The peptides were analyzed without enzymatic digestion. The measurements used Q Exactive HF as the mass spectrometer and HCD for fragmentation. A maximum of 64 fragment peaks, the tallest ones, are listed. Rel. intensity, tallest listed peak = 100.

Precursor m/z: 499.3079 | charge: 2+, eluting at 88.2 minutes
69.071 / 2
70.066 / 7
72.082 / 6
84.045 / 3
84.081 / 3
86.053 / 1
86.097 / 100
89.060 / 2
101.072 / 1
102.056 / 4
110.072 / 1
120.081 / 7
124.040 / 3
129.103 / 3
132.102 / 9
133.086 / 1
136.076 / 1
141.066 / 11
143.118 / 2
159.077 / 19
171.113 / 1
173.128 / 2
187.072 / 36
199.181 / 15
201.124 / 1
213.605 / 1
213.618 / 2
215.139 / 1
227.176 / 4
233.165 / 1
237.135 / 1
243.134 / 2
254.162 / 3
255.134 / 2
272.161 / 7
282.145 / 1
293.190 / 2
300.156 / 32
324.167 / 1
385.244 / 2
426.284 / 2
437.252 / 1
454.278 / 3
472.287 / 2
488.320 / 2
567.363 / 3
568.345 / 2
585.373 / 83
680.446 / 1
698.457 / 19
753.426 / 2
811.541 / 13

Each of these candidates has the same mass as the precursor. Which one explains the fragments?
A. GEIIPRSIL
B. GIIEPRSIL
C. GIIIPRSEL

Answer: A
For the b and y ions, the match counts are 9 for A, 6 for B and 2 for C.

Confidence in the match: confident
Fragment matches: Imm-P at 70.066, Imm-E-H2O at 84.045, Imm-L/I at 86.097, Imm-E at 102.056, y1+ at 132.102, a2+ at 159.077, internal SI-CO at 173.128, b2+ at 187.072, internal SI at 201.124, internal EI-CO at 215.139, y2-H2O+ at 227.176, internal EI at 243.134, internal PR at 254.162, a3+ at 272.161, b3-H2O+ at 282.145, y5++ at 293.190, b3+ at 300.156, internal IPRS at 454.278, y4+ at 488.320, y5-H2O+ at 567.363, y5-NH3+ at 568.345, y5+ at 585.373, y6-H2O+ at 680.446, y6+ at 698.457, b7+ at 753.426, y7+ at 811.541